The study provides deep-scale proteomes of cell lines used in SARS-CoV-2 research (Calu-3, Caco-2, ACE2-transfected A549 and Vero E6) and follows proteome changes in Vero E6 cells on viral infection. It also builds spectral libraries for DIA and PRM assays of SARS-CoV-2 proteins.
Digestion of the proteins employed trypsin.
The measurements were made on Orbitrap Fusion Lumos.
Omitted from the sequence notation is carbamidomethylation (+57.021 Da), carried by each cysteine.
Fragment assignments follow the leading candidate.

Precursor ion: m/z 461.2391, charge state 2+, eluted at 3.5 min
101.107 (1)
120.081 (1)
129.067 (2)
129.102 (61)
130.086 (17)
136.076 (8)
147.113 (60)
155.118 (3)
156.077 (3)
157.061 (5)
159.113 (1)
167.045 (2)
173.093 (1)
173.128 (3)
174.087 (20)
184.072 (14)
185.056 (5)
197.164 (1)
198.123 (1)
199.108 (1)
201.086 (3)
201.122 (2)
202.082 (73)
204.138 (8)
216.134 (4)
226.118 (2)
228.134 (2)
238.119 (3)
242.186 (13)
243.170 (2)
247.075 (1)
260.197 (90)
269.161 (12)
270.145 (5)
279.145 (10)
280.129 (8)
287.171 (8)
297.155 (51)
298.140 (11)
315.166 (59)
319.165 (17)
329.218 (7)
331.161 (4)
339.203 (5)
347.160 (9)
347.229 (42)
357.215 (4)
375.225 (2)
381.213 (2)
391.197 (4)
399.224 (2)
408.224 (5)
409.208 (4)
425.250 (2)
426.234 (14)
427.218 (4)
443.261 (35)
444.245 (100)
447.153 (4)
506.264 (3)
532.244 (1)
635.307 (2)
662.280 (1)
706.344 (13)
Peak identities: 101.107 -> imm K | 129.102 -> y1-H2O | 130.086 -> y1-NH3 | 147.113 -> y1 | 198.123 -> b2-H2O | 199.108 -> b2-NH3 | 216.134 -> b2 | 242.186 -> y2-H2O | 243.170 -> y2-NH3 | 260.197 -> y2 | 269.161 -> b3-H2O | 270.145 -> b3-NH3 | 287.171 -> b3 | 357.215 -> y3-H2O | 375.225 -> y3 | 409.208 -> y7-NH3(2+) | 447.153 -> internal-AEMD | 506.264 -> y4 | 635.307 -> y5 | 662.280 -> b6 | 706.344 -> y6
Proposed peptide: SKAEMDLK (99%)
Modifications: none; Chemical formula: C38H68N10O14S; Calculated monoisotopic mass: 920.4637 Da; Explained intensity: 36%; Backbone bonds with an ion: 6 of 7; Order taken from the database: S1-K2